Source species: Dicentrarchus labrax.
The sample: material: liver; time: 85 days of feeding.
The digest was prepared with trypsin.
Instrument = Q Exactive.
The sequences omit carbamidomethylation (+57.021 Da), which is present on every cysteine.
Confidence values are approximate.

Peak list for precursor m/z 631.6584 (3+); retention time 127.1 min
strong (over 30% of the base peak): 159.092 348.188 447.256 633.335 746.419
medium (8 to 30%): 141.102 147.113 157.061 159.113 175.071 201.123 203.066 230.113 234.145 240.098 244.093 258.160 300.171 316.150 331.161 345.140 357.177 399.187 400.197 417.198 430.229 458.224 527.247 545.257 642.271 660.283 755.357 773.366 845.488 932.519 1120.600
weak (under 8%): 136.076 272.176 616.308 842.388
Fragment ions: 147.11 is y1, 234.15 is y2, 348.19 is y3, 447.26 is y4, 633.34 is y5, 746.42 is y6, 845.49 is y7, 932.52 is y8, 1120.60 is y10, 203.07 is b2, 316.15 is b3, 417.20 is b4, 545.26 is b5, 660.28 is b6, 773.37 is b7, 331.16 is y3-17, 430.23 is y4-17, 616.31 is y5-17, 399.19 is b4-18, 527.25 is b5-18, 642.27 is b6-18, 755.36 is b7-18, 842.39 is b8-18, 175.07 is a2, 201.12 is internal IS, 230.11 is internal TQ, 244.09 is internal QD, 272.18 is internal LW-28, 300.17 is internal LW, 345.14 is internal TQD, 357.18 is internal QDI, 400.20 is internal WVN, 458.22 is internal DLTQ, 159.09 is imm. W
Sequences that fit:
1) SDLTQDISTSVLWVNSK - confident, 99%
Modifications: none
Molecular formula: C82H133N21O30
Calculated monoisotopic mass: 1891.9527 Da
Error: +0.3 ppm
Share of listed intensity explained: 92%
Cleavages seen: 14 of 16
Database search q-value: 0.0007
Protein's organism: Dicentrarchus labrax
Neutral mass: 1891.953 Da
Order taken from the database: S1-D2, S8-T9